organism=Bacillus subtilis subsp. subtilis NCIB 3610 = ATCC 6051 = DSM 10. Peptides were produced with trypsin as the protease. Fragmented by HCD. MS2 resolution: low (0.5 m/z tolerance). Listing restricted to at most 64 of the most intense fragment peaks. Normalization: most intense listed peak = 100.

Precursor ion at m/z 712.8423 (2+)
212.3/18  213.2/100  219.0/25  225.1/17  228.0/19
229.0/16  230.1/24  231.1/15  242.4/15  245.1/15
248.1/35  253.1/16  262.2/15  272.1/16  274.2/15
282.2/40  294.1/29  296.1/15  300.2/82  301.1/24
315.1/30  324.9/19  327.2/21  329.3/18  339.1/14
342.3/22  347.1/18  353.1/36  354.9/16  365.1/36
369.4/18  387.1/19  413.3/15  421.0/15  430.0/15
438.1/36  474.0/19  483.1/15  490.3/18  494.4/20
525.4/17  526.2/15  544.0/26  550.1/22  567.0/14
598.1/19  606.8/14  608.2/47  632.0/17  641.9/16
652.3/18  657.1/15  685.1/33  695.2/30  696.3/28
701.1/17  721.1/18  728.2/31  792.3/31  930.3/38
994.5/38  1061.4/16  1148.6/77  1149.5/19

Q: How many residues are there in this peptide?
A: The peptide has 13 residues.

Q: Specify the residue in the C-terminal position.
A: The residue is lysine (K).

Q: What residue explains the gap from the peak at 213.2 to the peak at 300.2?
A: The interval measures 87.0 and matches serine (S), residue mass 87.0.

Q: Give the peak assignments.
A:
294.1 → y2 +M(+15.99)K
365.1 → y3 +A
608.2 → y5 +NE
792.3 → y7 +AI
994.5 → y9 +SD
606.8 → y11 2+ +SM
213.2 → b2 +VI
300.2 → b3 +S
347.1 → y3-H2O
282.2 → b3-H2O
272.1 → a3
490.3 → a5

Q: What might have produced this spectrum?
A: VISMSDAINEAM(+15.99)K
ID confidence: 0.99

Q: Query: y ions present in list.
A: y2, y3, y5, y7, y9 and y11.

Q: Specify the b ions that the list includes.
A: b2 and b3.